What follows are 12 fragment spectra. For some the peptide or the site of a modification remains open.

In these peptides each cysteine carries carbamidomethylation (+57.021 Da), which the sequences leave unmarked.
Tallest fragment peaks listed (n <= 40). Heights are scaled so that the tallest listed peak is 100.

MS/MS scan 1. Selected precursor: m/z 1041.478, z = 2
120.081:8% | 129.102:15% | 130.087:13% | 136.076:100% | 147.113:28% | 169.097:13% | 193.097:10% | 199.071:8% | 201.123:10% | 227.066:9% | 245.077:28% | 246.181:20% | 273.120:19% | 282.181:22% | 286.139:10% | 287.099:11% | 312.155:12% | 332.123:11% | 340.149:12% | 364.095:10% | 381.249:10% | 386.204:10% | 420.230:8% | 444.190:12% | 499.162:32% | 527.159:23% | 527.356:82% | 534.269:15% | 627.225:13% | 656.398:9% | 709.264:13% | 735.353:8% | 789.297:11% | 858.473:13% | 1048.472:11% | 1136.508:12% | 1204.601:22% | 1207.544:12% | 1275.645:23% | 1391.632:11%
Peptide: EDIGDNYASCVW[+15.9949]EPAIVK
Reliability: low
Precursor neutral mass: 2080.941 Da
Ions assigned: 129.102 y1-H2O | 130.087 y1-NH3 | 136.076 imm. Y | 147.113 y1 | 169.097 int(PA) | 227.066 b2-H2O | 245.077 b2 | 246.181 y2 | 282.181 int(PAI) | 286.139 int(DIG) | 287.099 int(GDN) | 332.123 int(W[+15.9949]E) | 340.149 b3-H2O | 381.249 int(PAIV) | 527.356 y5 | 627.225 b6-NH3 | 656.398 y6 | 858.473 y7 | 1204.601 y10 | 1275.645 y11

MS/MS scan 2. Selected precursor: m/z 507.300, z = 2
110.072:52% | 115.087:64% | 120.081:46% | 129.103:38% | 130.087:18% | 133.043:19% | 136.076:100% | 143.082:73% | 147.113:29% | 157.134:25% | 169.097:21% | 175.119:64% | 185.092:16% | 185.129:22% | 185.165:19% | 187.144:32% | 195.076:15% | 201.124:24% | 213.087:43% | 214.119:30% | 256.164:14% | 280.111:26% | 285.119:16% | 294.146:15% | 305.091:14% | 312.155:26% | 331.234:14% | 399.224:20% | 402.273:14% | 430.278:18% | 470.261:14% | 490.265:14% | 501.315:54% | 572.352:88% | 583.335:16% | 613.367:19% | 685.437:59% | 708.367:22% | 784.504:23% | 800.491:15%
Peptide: AAAADVLALAK
Reliability: fairly high
Modified residues: none
Precursor neutral mass: 1012.585 Da
Residues the ladder does not order: A4-L7, L9-A10
Ions assigned: 115.087 a2 | 129.103 y1-H2O | 130.087 y1-NH3 | 143.082 b2 | 147.113 y1 | 201.124 y2-NH3 | 214.119 b3 | 256.164 int(ALA) | 331.234 y3 | 399.224 int(ADVL) | 402.273 y4 | 800.491 y8

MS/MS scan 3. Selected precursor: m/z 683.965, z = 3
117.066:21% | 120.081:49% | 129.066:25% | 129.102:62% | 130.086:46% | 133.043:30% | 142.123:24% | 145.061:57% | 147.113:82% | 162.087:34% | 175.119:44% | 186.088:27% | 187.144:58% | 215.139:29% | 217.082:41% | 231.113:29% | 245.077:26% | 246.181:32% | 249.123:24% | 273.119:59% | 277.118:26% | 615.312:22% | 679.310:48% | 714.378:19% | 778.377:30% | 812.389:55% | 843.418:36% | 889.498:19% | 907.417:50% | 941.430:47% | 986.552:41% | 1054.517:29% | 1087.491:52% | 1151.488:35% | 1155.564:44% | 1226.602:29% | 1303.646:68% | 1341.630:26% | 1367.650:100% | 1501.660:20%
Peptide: SGQFECN[+0.9840]ATLEGHENEVK
Reliability: fairly high
Modified residues: deamidation on N7
From protein: Probable cytosolic iron-sulfur protein assembly protein Ciao1 (LOC118266746, A0A2H1WFC0)
Protein positions: 90-107
Species: Spodoptera frugiperda
Precursor neutral mass: 2048.873 Da
Residues the ladder does not order: S1-G2, F4-E5, G12-E16
Ions assigned: 117.066 a2 | 120.081 imm. F | 129.102 y1-H2O | 130.086 y1-NH3 | 133.043 imm. C(cam) | 145.061 b2 | 147.113 y1 | 246.181 y2 | 273.119 b3 | 812.389 y7 | 941.430 y8 | 1054.517 y9 | 1155.564 y10 | 1226.602 y11 | 1341.630 y12 | 1501.660 y13

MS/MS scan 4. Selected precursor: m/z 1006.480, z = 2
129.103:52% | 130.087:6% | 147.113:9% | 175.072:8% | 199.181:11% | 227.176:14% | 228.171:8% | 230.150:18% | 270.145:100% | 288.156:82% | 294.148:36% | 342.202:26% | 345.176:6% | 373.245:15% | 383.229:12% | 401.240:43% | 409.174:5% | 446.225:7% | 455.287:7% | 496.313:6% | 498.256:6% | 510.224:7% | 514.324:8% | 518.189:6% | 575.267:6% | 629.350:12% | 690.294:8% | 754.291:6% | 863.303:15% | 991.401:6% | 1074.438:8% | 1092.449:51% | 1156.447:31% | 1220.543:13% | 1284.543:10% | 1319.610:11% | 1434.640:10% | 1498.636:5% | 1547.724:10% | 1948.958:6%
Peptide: SSIILDVKPW[+3.9949]DDETDM[+15.9949]K
Reliability: low
Runners-up: SSILLDVKPW[+3.9949]DDETDM[+15.9949]K, very low
These differ only by I and L, which have the same mass.
Precursor neutral mass: 2010.945 Da
Ions assigned (first sequence): 129.103 y1-H2O | 130.087 y1-NH3 | 147.113 y1 | 175.072 b2 | 199.181 int(II-CO) | 227.176 int(II) | 228.171 int(VK) | 230.150 y2-CH4SO | 270.145 b3-H2O | 288.156 b3 | 294.148 y2 | 342.202 int(ILD) | 345.176 y3-CH4SO | 373.245 a4 | 383.229 b4-H2O | 401.240 b4 | 409.174 y3 | 446.225 y4-CH4SO | 455.287 int(IILD) | 496.313 b5-H2O | 510.224 y4 | 514.324 b5 | 518.189 int(PW[+3.9949]DD) | 575.267 y5-CH4SO | 629.350 b6 | 690.294 y6-CH4SO | 754.291 y6 | 1092.449 y9-CH4SO | 1156.447 y9 | 1220.543 y10-CH4SO | 1284.543 y10 | 1319.610 y11-CH4SO | 1434.640 y12-CH4SO | 1498.636 y12 | 1547.724 y13-CH4SO

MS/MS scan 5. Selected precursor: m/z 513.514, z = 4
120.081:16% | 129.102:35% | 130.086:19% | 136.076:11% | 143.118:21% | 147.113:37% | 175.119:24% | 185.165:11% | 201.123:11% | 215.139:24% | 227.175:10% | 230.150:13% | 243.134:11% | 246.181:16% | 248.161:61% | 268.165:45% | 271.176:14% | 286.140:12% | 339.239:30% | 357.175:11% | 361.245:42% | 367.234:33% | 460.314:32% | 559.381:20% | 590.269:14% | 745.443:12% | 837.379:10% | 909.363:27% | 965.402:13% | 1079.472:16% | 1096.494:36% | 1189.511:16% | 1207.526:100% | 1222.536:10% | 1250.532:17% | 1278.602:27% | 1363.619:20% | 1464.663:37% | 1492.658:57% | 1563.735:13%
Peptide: LENLQASDLGQVGEVVITK + a calcium ion in place of two protons (+37.947 Da) (site open)
Reliability: fairly high
From protein: Heat shock protein 60 (Hsp60, A0A2H1WYZ7)
Protein positions: 332-350
Species: Spodoptera frugiperda
Precursor neutral mass: 2050.027 Da
Ions assigned: 129.102 y1-H2O | 130.086 y1-NH3 | 147.113 y1 | 215.139 a2 | 230.150 y2-H2O | 243.134 b2 | 248.161 y2 | 286.140 int(VGE) | 357.175 b3 | 361.245 y3 | 460.314 y4 | 559.381 y5 | 745.443 y7 | 909.363 b8 | 1079.472 b10 | 1189.511 b11-H2O | 1207.526 b11 | 1363.619 b13 | 1464.663 a14 | 1492.658 b14

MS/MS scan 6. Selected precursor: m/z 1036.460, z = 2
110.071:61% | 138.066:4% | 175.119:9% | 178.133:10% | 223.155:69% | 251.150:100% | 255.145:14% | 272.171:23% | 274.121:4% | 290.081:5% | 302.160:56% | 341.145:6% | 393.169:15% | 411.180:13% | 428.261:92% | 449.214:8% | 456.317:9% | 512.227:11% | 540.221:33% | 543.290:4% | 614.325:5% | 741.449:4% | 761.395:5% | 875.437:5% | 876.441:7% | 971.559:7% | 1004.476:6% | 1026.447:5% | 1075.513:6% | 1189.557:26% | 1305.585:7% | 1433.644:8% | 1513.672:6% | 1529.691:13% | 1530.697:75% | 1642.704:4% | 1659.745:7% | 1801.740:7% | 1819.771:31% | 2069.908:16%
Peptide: HLCEPGADN[+0.9840]AENFADGVPR as its M+2 isotope
Reliability: medium
Runners-up: HLCEPGADNAENFADGVPR as its M+3 isotope, very low
Either deamidation, or the instrument picked a heavier isotope.
From protein: Chromodomain-helicase-DNA-binding protein Mi-2 homolog isoform X1 (LOC118266664, A0A2H1WZF7)
Protein positions: 1467-1485
Species: Spodoptera frugiperda
Precursor neutral mass: 2070.905 Da (M+2 peak)
Ions assigned (first sequence): 110.071 imm. H | 175.119 y1 | 223.155 a2 | 251.150 b2 | 255.145 y2-NH3 | 272.171 y2 | 274.121 int(LC) | 290.081 int(CE) | 341.145 int(PGAD) | 393.169 b3-H2O | 411.180 b3 | 428.261 y4 | 512.227 a4 | 540.221 b4 | 543.290 y5 | 614.325 y6 | 761.395 y7 | 875.437 y8 | 876.441 y8 isotope | 1004.476 y9 | 1026.447 prec-H2O^2+ | 1075.513 y10 | 1305.585 y12 | 1433.644 y14 | 1513.672 y15-NH3 | 1530.697 y15 | 1642.704 y16-NH3 | 1659.745 y16 | 1801.740 y17-H2O | 1819.771 y17 | 2069.908 prec

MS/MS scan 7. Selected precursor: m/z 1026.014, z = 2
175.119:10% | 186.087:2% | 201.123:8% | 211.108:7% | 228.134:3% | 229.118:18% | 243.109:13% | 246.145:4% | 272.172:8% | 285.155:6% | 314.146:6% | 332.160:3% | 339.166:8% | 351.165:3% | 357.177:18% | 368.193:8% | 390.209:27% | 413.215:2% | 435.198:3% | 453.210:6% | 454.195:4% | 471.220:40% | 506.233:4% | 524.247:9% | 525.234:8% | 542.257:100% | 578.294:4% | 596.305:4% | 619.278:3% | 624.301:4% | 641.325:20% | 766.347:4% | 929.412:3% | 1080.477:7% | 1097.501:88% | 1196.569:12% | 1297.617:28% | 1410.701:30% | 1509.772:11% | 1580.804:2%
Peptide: [+27.9949]-TVQNAVITVPAYFNDSQR
Reliability: fairly high
Modified residues: formylation on the N-terminus
Precursor neutral mass: 2050.013 Da
Residues the ladder does not order: T1-V2, P10-A11, N14-D15, S16-Q17
Ions assigned: 175.119 y1 | 186.087 int(NA) | 201.123 a2 | 211.108 b2-H2O | 228.134 int(VQ) | 229.118 b2 | 243.109 int(QN) | 285.155 int(NAV) | 314.146 int(QNA) | 332.160 int(PAY) | 339.166 b3-H2O | 357.177 b3 | 390.209 y3 | 413.215 int(VQNA) | 453.210 b4-H2O | 454.195 b4-NH3 | 471.220 b4 | 524.247 b5-H2O | 525.234 b5-NH3 | 542.257 b5 | 619.278 y5 | 624.301 b6-NH3 | 641.325 b6 | 766.347 y6 | 929.412 y7 | 1080.477 y9-NH3 | 1097.501 y9 | 1196.569 y10 | 1297.617 y11 | 1410.701 y12 | 1509.772 y13 | 1580.804 y14

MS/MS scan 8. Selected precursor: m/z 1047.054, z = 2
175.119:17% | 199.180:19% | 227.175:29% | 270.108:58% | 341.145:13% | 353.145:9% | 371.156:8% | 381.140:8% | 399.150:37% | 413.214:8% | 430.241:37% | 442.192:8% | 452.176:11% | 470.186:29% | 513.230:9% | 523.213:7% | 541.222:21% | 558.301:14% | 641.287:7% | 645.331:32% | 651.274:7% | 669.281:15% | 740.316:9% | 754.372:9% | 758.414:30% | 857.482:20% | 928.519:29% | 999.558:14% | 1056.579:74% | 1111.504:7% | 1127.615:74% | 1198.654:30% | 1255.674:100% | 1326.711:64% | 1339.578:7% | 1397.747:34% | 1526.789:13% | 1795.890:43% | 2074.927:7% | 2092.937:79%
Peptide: LLAPGDEAAGAAGAAVLSGAPSAR
Reliability: high
Modified residues: none
Precursor neutral mass: 2092.093 Da
Residues the ladder does not order: P4-D6, G19-A20, P21-A23
Ions assigned: 175.119 y1 | 199.180 a2 | 227.175 b2 | 270.108 int(PGD) | 341.145 int(APGD) | 399.150 int(PGDE) | 413.214 y4-NH3 | 430.241 y4 | 470.186 int(PGDEA) | 541.222 int(PGDEAA) | 558.301 y6 | 645.331 y7 | 758.414 y8 | 857.482 y9 | 928.519 y10 | 999.558 y11 | 1056.579 y12 | 1127.615 y13 | 1198.654 y14 | 1255.674 y15 | 1326.711 y16 | 1397.747 y17 | 1526.789 y18 | 1795.890 y21

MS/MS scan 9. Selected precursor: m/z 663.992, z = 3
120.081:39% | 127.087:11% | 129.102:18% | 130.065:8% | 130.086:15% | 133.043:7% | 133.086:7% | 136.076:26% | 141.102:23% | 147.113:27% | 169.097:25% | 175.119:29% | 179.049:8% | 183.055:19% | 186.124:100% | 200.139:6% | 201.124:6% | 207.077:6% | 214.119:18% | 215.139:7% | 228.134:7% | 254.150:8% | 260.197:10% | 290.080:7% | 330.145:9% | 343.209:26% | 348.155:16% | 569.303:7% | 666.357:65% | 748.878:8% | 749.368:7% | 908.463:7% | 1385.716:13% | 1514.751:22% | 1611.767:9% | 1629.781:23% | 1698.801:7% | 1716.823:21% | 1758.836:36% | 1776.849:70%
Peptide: NVFDEAILAALEPPEPAR + a calcium ion in place of two protons (+37.947 Da) (site open)
Reliability: low
Precursor neutral mass: 1988.954 Da
Ions assigned: 120.081 imm. F | 141.102 int(PA-CO) | 169.097 int(PA) | 175.119 y1 | 186.124 a2 | 214.119 b2 | 343.209 y3 | 569.303 y5 | 666.357 y6 | 748.878 y14-H2O^2+ | 749.368 y14-NH3^2+ | 1385.716 y13 | 1514.751 y14 | 1611.767 y15-H2O | 1629.781 y15 | 1758.836 y16-H2O | 1776.849 y16

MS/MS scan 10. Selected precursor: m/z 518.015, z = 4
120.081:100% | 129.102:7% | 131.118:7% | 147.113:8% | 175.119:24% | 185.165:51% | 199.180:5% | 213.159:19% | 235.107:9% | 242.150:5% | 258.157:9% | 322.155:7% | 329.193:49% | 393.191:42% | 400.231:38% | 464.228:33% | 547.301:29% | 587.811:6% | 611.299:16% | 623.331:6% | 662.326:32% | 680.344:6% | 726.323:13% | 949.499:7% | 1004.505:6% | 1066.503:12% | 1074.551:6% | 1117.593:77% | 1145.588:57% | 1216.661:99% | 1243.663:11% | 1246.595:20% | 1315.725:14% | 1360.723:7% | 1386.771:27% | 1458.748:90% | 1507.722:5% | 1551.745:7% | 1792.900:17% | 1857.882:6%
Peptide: VILQDLTGVPAVVDFAAM[+15.9949]R + a calcium ion in place of two protons (+37.947 Da) (site open)
Reliability: fairly high
Precursor neutral mass: 2068.031 Da
Ions assigned: 120.081 imm. F | 175.119 y1 | 185.165 a2 | 213.159 b2 | 242.150 int(LQ) | 258.157 y2-CH4SO | 322.155 y2 | 329.193 y3-CH4SO | 393.191 y3 | 400.231 y4-CH4SO | 464.228 y4 | 547.301 y5-CH4SO | 611.299 y5 | 662.326 y6-CH4SO | 726.323 y6 | 1074.551 b10 | 1117.593 a11 | 1145.588 b11 | 1458.748 b14 | 1551.745 y15-CH4SO | 1792.900 y17-CH4SO

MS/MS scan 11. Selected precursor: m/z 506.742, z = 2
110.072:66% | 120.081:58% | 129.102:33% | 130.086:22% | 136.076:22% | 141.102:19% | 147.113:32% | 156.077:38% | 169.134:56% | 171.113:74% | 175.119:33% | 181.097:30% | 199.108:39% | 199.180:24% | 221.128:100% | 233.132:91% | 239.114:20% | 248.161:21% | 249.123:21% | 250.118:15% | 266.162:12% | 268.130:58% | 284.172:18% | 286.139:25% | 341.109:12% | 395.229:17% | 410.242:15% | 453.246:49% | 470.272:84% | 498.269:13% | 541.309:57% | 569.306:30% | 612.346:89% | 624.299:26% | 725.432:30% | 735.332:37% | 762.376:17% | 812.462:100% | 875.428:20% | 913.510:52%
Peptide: M[+15.9949]IQGGDFTK
Reliability: fairly high
Modified residues: oxidation on M1
Precursor neutral mass: 1011.469 Da
Residues the ladder does not order: M1-Q3, G4-D6
Ions assigned: 120.081 imm. F | 129.102 y1-H2O | 130.086 y1-NH3 | 147.113 y1 | 233.132 a2 | 248.161 y2 | 395.229 y3 | 624.299 y6 | 735.332 y7-NH3

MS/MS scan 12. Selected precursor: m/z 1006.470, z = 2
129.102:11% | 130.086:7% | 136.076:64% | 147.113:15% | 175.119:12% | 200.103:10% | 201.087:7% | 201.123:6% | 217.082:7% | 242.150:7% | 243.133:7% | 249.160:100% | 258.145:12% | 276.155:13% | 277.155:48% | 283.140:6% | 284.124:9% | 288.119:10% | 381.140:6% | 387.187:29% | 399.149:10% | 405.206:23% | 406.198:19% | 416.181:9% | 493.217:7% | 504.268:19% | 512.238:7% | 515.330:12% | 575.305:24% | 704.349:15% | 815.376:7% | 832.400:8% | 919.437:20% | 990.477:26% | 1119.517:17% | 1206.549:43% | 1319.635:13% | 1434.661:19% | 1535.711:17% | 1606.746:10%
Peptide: YIQ[+0.9840]ATDLSEASQEAVEEK
Reliability: high
Modified residues: deamidation on Q3
Precursor neutral mass: 2010.925 Da
Residues the ladder does not order: Y1-I2, V15-E16
Ions assigned: 129.102 y1-H2O | 130.086 y1-NH3 | 136.076 imm. Y | 147.113 y1 | 201.087 int(Q[+0.9840]A) | 201.123 int(LS) | 217.082 int(TD) | 243.133 int(IQ[+0.9840]) | 249.160 a2 | 258.145 y2-H2O | 276.155 y2 | 277.155 b2 | 288.119 int(ATD) | 387.187 y3-H2O | 406.198 b3 | 416.181 int(EASQ) | 504.268 y4 | 575.305 y5 | 704.349 y6 | 815.376 y7-NH3 | 832.400 y7 | 919.437 y8 | 990.477 y9 | 1119.517 y10 | 1206.549 y11 | 1319.635 y12 | 1434.661 y13 | 1535.711 y14 | 1606.746 y15

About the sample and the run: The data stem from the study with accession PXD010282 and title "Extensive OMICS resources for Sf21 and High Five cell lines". The study covers Spodoptera frugiperda and Trichoplusia ni. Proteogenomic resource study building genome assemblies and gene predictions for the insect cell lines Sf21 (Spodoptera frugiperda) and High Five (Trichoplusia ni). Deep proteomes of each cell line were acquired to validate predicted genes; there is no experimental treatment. The proteins had been digested by trypsin. These are deconvoluted peaks, so an ion of higher charge, the precursor included, can appear at its 1+ m/z.